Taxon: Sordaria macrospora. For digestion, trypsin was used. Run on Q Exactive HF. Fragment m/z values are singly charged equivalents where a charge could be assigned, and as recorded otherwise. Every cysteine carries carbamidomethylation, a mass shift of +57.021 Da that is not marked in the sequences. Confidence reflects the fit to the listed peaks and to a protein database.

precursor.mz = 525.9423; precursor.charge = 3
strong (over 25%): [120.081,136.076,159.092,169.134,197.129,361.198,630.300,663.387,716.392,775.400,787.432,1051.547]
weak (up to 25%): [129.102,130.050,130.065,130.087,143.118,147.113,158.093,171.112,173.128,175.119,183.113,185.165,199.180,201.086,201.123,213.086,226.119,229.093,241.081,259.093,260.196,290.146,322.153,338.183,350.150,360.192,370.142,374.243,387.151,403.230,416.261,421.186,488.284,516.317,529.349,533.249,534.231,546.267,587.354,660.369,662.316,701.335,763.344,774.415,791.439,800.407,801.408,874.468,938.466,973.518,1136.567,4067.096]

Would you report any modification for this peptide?
No reportable modification.

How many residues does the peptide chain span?
14 amino acid residues.

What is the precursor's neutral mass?
That works out to 1574.805 Da: (m/z − 1.00728) × 3.

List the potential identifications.
GSVPVYWAEVNNLK
Match confidence: very high
Other possibilities: none

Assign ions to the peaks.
{"129.102": "y1-H2O+", "130.087": "y1-NH3+", "136.076": "Y immonium", "147.113": "y1+", "159.092": "W immonium", "226.119": "b3-H2O+", "260.196": "y2+", "360.192": "int(PVY)", "374.243": "y3+", "421.186": "int(YWA)", "488.284": "y4+", "587.354": "y5+", "716.392": "y6+", "787.432": "y7+", "973.518": "y8+", "1136.567": "y9+"}

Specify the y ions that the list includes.
y1, y2, y3, y4, y5, y6, y7, y8 and y9.